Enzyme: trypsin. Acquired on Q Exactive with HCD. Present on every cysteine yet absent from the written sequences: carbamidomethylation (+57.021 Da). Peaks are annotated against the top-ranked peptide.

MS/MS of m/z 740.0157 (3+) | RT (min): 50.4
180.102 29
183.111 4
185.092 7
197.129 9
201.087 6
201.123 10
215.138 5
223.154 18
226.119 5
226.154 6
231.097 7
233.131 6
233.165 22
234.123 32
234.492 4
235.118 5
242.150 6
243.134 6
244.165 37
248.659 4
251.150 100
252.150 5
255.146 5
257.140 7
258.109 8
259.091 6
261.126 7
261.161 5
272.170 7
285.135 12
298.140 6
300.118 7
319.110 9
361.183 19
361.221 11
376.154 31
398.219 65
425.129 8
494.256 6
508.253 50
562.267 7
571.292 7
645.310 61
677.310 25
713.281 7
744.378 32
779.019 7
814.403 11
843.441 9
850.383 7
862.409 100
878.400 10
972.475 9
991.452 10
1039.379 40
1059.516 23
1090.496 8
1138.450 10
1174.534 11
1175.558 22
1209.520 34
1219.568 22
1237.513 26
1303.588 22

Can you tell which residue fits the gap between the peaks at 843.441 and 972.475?
The spacing of 129.034 matches glutamate (E), whose residue mass is 129.043.

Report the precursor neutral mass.
2217.025 Da; that is (m/z − 1.00728) times 3.

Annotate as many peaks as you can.
223.154 a(2)
251.150 b(2)
361.183 y(3)
398.219 b(3)
508.253 y(4)
645.310 y(5)
744.378 y(6)
843.441 y(7)
972.475 y(8)
1059.516 y(9)
1174.534 y(10)
1303.588 y(11)

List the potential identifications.
1) LHFLSSTEEDSEVVHFADR - 99%